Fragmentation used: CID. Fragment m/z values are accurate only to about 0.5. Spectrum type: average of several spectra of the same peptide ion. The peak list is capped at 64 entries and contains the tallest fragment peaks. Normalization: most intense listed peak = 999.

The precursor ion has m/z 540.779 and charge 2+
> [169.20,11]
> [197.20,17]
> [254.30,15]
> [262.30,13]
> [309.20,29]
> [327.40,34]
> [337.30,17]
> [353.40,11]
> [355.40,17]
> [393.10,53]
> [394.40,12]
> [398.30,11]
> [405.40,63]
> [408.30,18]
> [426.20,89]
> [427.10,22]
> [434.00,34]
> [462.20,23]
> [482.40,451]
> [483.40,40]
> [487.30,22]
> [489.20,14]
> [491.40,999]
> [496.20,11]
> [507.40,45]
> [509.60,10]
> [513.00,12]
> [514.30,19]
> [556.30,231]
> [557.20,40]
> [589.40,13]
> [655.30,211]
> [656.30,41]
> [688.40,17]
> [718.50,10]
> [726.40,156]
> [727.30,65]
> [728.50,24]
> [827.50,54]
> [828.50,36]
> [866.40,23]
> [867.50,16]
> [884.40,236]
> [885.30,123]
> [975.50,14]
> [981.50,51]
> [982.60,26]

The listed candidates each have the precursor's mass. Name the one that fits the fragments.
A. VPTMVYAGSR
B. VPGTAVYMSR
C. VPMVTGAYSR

It is B, VPGTAVYMSR. The b and y ions that match come to 5 for A, 14 for B and 9 for C.

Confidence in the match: firm, 99%
Ions assigned: {"y3": 393.10, "b5": 426.20, "b5 13C": 427.10, "y9-H2O++": 482.40, "y9++": 491.40, "b6-H2O": 507.40, "y4": 556.30, "y4 13C": 557.20, "y5": 655.30, "y5 13C": 656.30, "b7": 688.40, "y6": 726.40, "y6 13C": 727.30, "y7": 827.50, "y7 13C": 828.50, "y8-H2O": 866.40, "y8": 884.40, "y8 13C": 885.30, "y9": 981.50, "y9 13C": 982.60}